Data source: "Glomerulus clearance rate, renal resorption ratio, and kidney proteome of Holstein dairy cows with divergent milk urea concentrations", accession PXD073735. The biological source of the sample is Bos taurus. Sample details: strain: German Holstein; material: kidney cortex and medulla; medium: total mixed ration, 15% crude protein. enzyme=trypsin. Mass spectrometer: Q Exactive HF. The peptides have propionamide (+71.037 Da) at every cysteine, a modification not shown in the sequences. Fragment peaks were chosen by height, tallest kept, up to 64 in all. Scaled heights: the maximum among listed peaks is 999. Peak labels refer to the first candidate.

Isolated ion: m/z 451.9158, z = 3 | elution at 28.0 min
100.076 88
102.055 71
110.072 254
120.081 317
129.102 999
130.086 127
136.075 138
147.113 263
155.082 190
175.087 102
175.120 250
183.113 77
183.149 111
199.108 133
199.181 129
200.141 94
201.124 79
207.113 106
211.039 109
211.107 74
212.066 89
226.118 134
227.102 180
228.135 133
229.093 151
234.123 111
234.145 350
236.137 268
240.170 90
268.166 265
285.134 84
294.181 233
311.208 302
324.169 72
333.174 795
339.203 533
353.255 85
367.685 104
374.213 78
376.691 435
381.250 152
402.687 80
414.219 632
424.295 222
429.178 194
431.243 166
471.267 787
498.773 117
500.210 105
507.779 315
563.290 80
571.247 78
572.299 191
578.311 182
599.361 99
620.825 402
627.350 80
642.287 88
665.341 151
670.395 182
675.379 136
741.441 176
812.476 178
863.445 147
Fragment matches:
y1 +R	175.120
y3 +AQ	374.213
y4 +P	471.267
y4++	236.137
y5 +K	599.361
y6 +A	670.395
y7 +A	741.441
y8 +A	812.476
y9++ +W[Oxidation]	507.779
y10++ +E	572.299
y11++ +P	620.825
y11+++	414.219
y10-H2O++	563.290
a2	183.149
int PEW[Oxidation]	429.178
int PEW[Oxidation]AA	571.247
int PEW[Oxidation]AAA	642.287
imm. E	102.055
ID: LPEW[Oxidation]AAAKPAQR, 90%
PTMs: oxidation on W4; Monoisotopic mass: 1352.7201 Da; Intensity explained: 32%; Organism: Bos taurus; Observed mass: 1352.726 Da; Stretches of unproven order: A10-Q11